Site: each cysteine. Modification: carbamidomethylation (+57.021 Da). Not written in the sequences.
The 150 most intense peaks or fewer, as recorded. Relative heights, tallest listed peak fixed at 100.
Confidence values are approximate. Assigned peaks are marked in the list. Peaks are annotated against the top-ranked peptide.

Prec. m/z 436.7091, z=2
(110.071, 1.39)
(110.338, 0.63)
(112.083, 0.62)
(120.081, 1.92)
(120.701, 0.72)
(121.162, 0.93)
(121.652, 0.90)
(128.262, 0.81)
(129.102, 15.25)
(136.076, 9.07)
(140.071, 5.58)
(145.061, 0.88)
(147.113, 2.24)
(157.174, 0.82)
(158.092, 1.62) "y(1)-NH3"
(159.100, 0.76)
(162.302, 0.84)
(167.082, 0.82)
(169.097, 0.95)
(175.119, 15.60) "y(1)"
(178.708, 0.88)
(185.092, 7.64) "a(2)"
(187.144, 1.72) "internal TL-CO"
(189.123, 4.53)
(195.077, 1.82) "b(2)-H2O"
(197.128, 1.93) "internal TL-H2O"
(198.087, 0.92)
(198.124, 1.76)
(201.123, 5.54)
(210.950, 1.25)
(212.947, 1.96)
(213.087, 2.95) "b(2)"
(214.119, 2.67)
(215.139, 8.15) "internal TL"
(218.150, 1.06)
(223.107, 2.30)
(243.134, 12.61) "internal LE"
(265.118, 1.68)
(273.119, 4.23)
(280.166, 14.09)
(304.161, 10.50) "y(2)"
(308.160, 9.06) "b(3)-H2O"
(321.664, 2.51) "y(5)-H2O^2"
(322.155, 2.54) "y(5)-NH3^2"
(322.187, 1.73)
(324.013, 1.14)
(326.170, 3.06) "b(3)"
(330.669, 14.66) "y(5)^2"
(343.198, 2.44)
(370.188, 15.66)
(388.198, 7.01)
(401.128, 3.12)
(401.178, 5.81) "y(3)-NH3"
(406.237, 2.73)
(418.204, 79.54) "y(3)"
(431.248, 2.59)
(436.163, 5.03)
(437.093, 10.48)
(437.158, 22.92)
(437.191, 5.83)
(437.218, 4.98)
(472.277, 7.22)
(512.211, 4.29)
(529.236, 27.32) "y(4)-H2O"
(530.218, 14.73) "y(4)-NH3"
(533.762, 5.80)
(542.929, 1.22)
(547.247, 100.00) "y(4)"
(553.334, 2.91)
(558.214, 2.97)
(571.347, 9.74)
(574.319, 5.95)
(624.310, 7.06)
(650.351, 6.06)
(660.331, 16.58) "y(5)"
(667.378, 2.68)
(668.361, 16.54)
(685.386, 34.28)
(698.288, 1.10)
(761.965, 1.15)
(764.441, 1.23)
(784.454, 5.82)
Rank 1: Q(-17.03)TLENER
Match confidence: 0.75
Neutral mass: 871.404 Da

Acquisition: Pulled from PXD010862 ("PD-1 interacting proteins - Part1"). Organism: Mus musculus. Short-term expanded CD4+ T cells were lysed in n-dodecyl-β-maltoside buffer. Affinity purification was on Strep-Tactin beads with D-biotin elution, then tryptic digestion. Analysis was on an Orbitrap Fusion Lumos using DDA HCD for the spectral library and SWATH-MS for quantification. Experimental condition: material: CD4+ effector T cells; extract: Strep-Tactin affinity purification of PD-1 complexes. Peptides were produced with trypsin as the protease. The experiment used Orbitrap Fusion Lumos as its mass spectrometer. Fragment peaks have been charge-reduced to 1+ wherever their charge could be determined.